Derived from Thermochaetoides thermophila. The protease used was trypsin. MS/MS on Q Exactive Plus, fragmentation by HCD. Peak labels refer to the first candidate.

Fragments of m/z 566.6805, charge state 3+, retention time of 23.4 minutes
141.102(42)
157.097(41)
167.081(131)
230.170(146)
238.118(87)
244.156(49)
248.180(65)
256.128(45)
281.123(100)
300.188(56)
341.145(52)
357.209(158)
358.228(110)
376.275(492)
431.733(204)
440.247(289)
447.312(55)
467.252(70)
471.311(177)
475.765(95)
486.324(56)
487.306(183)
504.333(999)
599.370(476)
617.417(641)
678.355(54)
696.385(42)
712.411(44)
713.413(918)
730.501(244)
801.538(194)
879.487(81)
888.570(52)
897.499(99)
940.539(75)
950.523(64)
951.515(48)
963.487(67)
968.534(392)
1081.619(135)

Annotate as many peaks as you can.
230.170 → cleaved tag
238.118 → internal PSA-H2O
244.156 → y2-NH3++
256.128 → internal PSA
358.228 → b1
376.275 → y1
471.311 → b2
486.324 → y2-H2O
487.306 → y2-NH3
504.333 → y2
599.370 → b3
617.417 → y3
696.385 → b4-NH3
713.413 → b4
730.501 → y4
801.538 → y5
879.487 → b6-H2O
888.570 → y6
897.499 → b6
940.539 → a7
950.523 → b7-H2O
951.515 → b7-NH3
968.534 → b7
1081.619 → b8

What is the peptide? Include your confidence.
[TMT6plex]-QLQNPSALLQK[TMT6plex] (prob. 0.99)

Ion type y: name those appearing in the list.
y1, y2, y3, y4, y5 and y6.

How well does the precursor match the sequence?
Against the calculated m/z of 566.6820, the error is -2.6 ppm.

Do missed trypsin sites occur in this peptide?
None were missed.

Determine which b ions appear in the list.
b1, b2, b3, b4, b6, b7 and b8.